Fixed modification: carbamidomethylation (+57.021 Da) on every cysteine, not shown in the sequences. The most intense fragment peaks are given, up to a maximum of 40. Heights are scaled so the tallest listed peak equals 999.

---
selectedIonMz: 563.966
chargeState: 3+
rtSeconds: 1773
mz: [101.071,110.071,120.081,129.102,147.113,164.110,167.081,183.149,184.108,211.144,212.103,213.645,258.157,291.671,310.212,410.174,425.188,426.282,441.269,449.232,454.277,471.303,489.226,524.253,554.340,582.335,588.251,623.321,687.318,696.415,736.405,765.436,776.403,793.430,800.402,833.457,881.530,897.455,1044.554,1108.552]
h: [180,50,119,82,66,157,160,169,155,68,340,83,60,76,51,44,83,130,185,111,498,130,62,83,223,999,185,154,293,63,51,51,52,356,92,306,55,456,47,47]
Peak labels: 101.07: imm. Q, 129.10: y1-H2O, 147.11: y1, 183.15: int PI-CO, 184.11: int PN-CO, 211.14: int PI, 212.10: int PN, 258.16: b2, 291.67: b5^2, 310.21: int PIV, 425.19: y3, 426.28: a4, 449.23: y7^2, 454.28: b4, 524.25: y4-CH4SO, 554.34: a5, 582.34: b5, 588.25: y4, 623.32: y5-CH4SO, 687.32: y5, 736.41: y6-CH4SO, 765.44: a7, 776.40: b7-NH3, 793.43: b7, 800.40: y6, 833.46: y7-CH4SO, 897.46: y7, 1044.55: y9-CH4SO, 1108.55: y9
Putative peptide: RTPVQPNPIVYMM(+15.99)K
Match confidence: low
Could also be: RTPVQPNPIVYM(+15.99)MK (low)
Source protein: NADH dehydrogenase [ubiquinone] 1 beta subcomplex subunit 10 (NDUFB10, O96000)
Organism: Homo sapiens

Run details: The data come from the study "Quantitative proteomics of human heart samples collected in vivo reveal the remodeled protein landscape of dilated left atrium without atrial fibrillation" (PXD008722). Species of origin: Homo sapiens. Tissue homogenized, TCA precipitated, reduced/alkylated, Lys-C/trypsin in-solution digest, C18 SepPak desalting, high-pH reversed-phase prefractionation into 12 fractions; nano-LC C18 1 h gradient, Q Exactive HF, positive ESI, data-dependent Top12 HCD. Sample conditions: material: right atrium biopsy; clinical group: mitral valve regurgitation; fraction: 6. For digestion, trypsin was used. Method used for fragmentation: HCD.